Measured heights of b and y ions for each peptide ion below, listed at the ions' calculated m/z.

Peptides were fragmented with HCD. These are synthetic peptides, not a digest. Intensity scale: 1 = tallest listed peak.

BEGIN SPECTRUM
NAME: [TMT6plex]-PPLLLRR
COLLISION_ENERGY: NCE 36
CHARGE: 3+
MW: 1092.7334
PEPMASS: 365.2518
|m/e|abundance|Ion|
|:---|:---|:---|
|175.12|1.00|y1|
|222.66|0.03|y3++|
|279.20|0.06|y4++|
|327.22|0.40|b1|
|331.22|0.04|y2|
|384.27|0.26|y6++|
|424.28|0.11|b2|
|444.30|0.09|y3|
|537.36|0.47|b3|
|557.39|0.07|y4|
|650.44|0.12|b4|
|670.47|0.04|y5|
|763.53|0.04|b5|
|767.53|0.26|y6|
END SPECTRUM

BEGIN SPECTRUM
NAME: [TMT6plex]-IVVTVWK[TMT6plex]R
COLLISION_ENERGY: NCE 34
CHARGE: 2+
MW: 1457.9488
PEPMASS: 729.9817
|m/e|abundance|Ion|
|:---|:---|:---|
|175.12|0.55|y1|
|343.25|1.00|b1|
|442.32|0.77|b2|
|541.39|0.33|b3|
|642.44|0.30|b4|
|642.93|0.07|b7++|
|718.46|0.11|y3|
|741.51|0.17|b5|
|817.52|0.10|y4|
|918.57|0.20|y5|
|1017.64|0.44|y6|
|1116.71|0.72|y7|
END SPECTRUM

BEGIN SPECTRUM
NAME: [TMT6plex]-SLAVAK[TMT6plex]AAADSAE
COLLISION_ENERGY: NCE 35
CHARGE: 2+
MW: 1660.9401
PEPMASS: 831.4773
|m/e|abundance|Ion|
|:---|:---|:---|
|219.10|0.01|y2|
|317.20|0.17|b1|
|430.29|0.14|b2|
|501.32|0.24|b3|
|514.85|0.19|b6++|
|550.37|0.19|b7++|
|585.88|0.26|b8++|
|600.39|0.17|b4|
|621.40|0.19|b9++|
|671.43|0.11|b5|
|678.92|1.00|b10++|
|722.43|0.25|b11++|
|757.95|0.18|b12++|
|991.53|0.06|y8|
|1028.69|0.02|b6|
|1062.56|0.11|y9|
|1099.72|0.01|b7|
|1161.63|0.05|y10|
|1170.76|0.02|b8|
|1232.67|0.04|y11|
|1345.75|0.04|y12|
END SPECTRUM

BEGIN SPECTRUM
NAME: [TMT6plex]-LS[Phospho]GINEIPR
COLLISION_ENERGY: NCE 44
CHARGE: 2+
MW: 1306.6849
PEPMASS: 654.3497
|m/e|abundance|Ion|
|:---|:---|:---|
|175.12|0.70|y1|
|272.17|1.00|y2|
|343.25|0.47|b1|
|385.26|0.64|y3|
|483.23|0.13|y8++|
|510.25|0.04|b2|
|514.30|0.08|y4|
|628.34|0.13|y5|
|680.36|0.05|b4|
|741.43|0.04|y6|
|794.40|0.08|b5|
|798.45|0.28|y7|
|923.44|0.05|b6|
END SPECTRUM

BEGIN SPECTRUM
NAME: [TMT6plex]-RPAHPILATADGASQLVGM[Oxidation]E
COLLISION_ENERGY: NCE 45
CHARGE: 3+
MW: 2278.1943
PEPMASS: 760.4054
|m/e|abundance|Ion|
|:---|:---|:---|
|148.06|0.06|y1|
|295.10|0.16|y2|
|346.21|0.32|b4++|
|352.12|0.08|y3|
|386.27|0.21|b1|
|394.74|0.62|b5++|
|451.28|1.00|b6++|
|483.32|0.01|b2|
|507.82|0.85|b7++|
|543.34|0.71|b8++|
|554.36|0.12|b3|
|593.87|0.31|b9++|
|629.39|0.16|b10++|
|686.90|0.55|b11++|
|691.42|0.46|b4|
|715.41|0.53|b12++|
|750.93|0.11|b13++|
|794.44|0.04|b14++|
|858.47|0.03|b15++|
|901.56|0.08|b6|
|1014.64|0.05|b7|
|1085.68|0.04|b8|
|1257.76|0.02|b10|
|1372.79|0.07|b11|
|1429.81|0.02|b12|
END SPECTRUM

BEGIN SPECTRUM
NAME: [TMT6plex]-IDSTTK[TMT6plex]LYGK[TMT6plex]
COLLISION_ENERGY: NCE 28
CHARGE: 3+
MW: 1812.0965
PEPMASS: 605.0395
|m/e|abundance|Ion|
|:---|:---|:---|
|343.25|0.29|b1|
|376.28|0.12|y1|
|433.30|0.28|y2|
|458.28|0.63|b2|
|533.85|0.15|y5++|
|545.31|0.05|b3|
|552.84|0.49|b6++|
|584.38|0.25|y6++|
|596.36|0.41|y3|
|609.38|0.60|b7++|
|634.90|0.11|y7++|
|646.36|0.07|b4|
|678.42|1.00|y8++|
|690.91|0.24|b8++|
|709.44|0.18|y4|
|719.42|0.04|b9++|
|735.93|0.45|y9++|
|747.41|0.04|b5|
END SPECTRUM

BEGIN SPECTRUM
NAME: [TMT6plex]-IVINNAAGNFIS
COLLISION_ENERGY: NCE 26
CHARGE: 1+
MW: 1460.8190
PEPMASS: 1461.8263
|m/e|abundance|Ion|
|:---|:---|:---|
|343.25|0.12|b1|
|442.32|0.18|b2|
|555.41|0.23|b3|
|669.45|0.16|b4|
|783.49|0.28|b5|
|854.53|0.48|b6|
|925.57|0.59|b7|
|982.59|0.21|b8|
|1020.51|0.04|y10|
|1096.63|0.53|b9|
|1119.58|0.04|y11|
|1243.70|0.75|b10|
|1356.78|1.00|b11|
END SPECTRUM

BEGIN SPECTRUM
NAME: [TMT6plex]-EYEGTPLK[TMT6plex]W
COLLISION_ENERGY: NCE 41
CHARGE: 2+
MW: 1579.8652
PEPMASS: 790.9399
|m/e|abundance|Ion|
|:---|:---|:---|
|205.10|0.02|y1|
|359.21|1.00|b1|
|522.28|0.41|b2|
|562.36|0.50|y2|
|651.32|0.55|b3|
|675.44|0.09|y3|
|688.89|0.09|b8++|
|708.34|0.60|b4|
|772.49|0.83|y4|
|809.39|0.71|b5|
|873.54|0.05|y5|
|906.44|0.07|b6|
|930.56|0.15|y6|
|1019.52|0.16|b7|
|1059.60|0.06|y7|
|1222.67|0.11|y8|
END SPECTRUM

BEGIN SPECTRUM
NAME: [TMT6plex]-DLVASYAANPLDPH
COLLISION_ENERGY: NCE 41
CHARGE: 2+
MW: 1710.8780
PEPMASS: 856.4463
|m/e|abundance|Ion|
|:---|:---|:---|
|156.08|1.00|y1|
|253.13|0.44|y2|
|345.20|0.39|b1|
|458.28|0.32|b2|
|557.35|0.38|b3|
|628.39|0.28|b4|
|715.42|0.26|b5|
|878.48|0.14|b6|
|949.52|0.16|b7|
|1020.56|0.07|b8|
|1134.60|0.06|b9|
END SPECTRUM

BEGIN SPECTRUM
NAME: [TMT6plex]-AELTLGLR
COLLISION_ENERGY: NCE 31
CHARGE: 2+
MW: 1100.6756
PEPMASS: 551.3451
|m/e|abundance|Ion|
|:---|:---|:---|
|175.12|0.82|y1|
|288.20|0.03|y2|
|301.21|0.18|b1|
|345.22|0.06|y3|
|430.25|0.31|b2|
|458.31|0.06|y4|
|543.33|0.24|b3|
|559.36|0.12|y5|
|644.38|0.48|b4|
|672.44|0.35|y6|
|757.47|0.36|b5|
|801.48|0.25|y7|
|814.49|1.00|b6|
|927.57|0.45|b7|
END SPECTRUM

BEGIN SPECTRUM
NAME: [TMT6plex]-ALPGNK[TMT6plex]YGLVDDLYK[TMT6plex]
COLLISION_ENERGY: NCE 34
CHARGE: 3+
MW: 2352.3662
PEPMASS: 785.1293
|m/e|abundance|Ion|
|:---|:---|:---|
|301.21|0.95|b1|
|376.28|0.42|y1|
|414.29|1.00|b2|
|520.34|0.21|b6++|
|539.34|0.26|y2|
|601.87|0.16|b7++|
|630.38|0.21|b8++|
|652.42|0.42|y3|
|686.92|0.26|b9++|
|736.46|0.16|b10++|
|767.45|0.32|y4|
|793.97|0.37|b11++|
|851.48|0.42|b12++|
|882.48|0.16|y5|
|893.51|0.05|y11++|
|908.02|0.11|b13++|
|970.55|0.58|y13++|
|981.55|0.11|y6|
|1027.09|0.11|y14++|
|1151.65|0.11|y8|
END SPECTRUM

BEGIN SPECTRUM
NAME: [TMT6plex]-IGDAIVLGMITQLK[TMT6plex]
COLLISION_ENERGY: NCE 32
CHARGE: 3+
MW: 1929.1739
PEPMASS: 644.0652
|m/e|abundance|Ion|
|:---|:---|:---|
|309.21|0.03|y3++|
|359.74|0.11|y4++|
|376.28|1.00|y1|
|489.36|0.89|y2|
|515.30|0.07|b3|
|586.34|0.14|b4|
|617.42|0.51|y3|
|699.42|0.57|b5|
|718.47|0.99|y4|
|798.49|0.74|b6|
|831.55|0.23|y5|
|911.58|0.26|b7|
|962.59|0.05|y6|
|968.60|0.76|b8|
|1019.61|0.18|y7|
|1099.64|0.46|b9|
|1132.70|0.03|y8|
|1212.72|0.07|b10|
END SPECTRUM

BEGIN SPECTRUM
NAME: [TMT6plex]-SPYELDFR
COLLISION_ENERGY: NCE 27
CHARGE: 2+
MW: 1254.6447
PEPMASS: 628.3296
|m/e|abundance|Ion|
|:---|:---|:---|
|175.12|0.03|y1|
|317.20|0.11|b1|
|322.19|1.00|y2|
|550.30|0.03|y4|
|577.32|0.01|b3|
|706.36|0.05|b4|
|819.45|0.02|b5|
|934.47|0.64|b6|
|939.46|0.06|y7|
|1081.54|0.02|b7|
END SPECTRUM

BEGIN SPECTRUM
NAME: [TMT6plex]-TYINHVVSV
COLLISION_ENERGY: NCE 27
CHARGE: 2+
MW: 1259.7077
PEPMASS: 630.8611
|m/e|abundance|Ion|
|:---|:---|:---|
|205.12|0.03|y2|
|304.19|0.02|y3|
|429.74|0.95|b5++|
|479.27|1.00|b6++|
|528.81|0.77|b7++|
|540.31|0.01|y5|
|572.32|0.19|b8++|
|607.37|0.02|b3|
|721.41|0.13|b4|
|858.47|0.07|b5|
|957.54|0.03|b6|
END SPECTRUM